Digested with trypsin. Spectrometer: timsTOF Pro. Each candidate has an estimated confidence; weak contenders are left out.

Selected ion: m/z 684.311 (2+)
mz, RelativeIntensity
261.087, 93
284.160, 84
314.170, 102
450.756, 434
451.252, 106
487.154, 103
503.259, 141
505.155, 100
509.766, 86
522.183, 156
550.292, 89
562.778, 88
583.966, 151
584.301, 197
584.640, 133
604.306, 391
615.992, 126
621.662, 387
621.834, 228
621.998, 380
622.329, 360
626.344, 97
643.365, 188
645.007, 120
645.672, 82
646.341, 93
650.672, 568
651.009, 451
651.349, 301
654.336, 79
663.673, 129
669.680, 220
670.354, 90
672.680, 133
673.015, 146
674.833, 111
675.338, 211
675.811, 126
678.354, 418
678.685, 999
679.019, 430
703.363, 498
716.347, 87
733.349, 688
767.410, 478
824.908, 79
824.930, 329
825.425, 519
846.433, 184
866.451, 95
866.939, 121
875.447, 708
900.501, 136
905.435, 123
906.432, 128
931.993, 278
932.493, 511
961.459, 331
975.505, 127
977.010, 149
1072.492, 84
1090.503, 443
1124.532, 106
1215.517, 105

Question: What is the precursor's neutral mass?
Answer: First m/z − 1.00728, then × 2: 1366.607 Da.

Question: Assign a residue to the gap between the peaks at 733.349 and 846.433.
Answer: That is a gap of 113.084, so it matches leucine or isoleucine (L/I) (residue mass 113.084).

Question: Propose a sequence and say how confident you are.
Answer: YNEDLETAQER
Certainty: 99%

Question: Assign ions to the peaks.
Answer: 503.259 = y4; 604.306 = y5; 733.349 = y6; 846.433 = y7; 961.459 = y8; 1090.503 = y9; 522.183 = b4; 1072.492 = y9-H2O; 261.087 = b2-NH3; 505.155 = b4-NH3